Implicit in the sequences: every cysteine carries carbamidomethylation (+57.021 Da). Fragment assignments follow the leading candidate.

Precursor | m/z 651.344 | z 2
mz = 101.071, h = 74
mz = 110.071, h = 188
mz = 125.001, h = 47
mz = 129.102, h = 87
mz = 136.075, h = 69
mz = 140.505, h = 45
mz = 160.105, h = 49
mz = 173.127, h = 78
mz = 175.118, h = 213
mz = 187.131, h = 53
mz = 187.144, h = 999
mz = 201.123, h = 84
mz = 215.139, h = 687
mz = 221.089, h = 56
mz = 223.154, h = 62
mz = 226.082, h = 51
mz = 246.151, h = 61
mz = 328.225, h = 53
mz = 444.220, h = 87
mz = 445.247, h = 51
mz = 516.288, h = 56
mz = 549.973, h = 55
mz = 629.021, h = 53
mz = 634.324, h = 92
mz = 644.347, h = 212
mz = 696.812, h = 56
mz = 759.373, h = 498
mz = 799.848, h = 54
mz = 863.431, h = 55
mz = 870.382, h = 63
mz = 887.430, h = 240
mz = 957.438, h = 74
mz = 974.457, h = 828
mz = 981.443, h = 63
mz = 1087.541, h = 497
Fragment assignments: 101.07 [imm Q]; 173.13 [internal LS-CO]; 175.12 [y1]; 187.14 [a2]; 201.12 [internal LS]; 215.14 [b2]; 246.15 [y2]; 328.23 [b3]; 444.22 [y8++]; 445.25 [y4]; 516.29 [y5]; 644.35 [y6]; 759.37 [y7]; 887.43 [y8]; 957.44 [y9-NH3]; 974.46 [y9]; 1087.54 [y10]
Proposed peptides:
1) TLLSQDQAQAAR (99%)
Modified residues: none
Matched intensity: 80%
Bond coverage: 9 of 11
Protein: Cytoskeleton-associated protein 4 (CKAP4, Q07065)
Location: 512-523
Protein's organism: Homo sapiens
Measured neutral mass: 1300.673 Da

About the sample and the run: The sample originates from Homo sapiens. Recorded for this sample: fraction: 10. The data were collected using HCD fragmentation.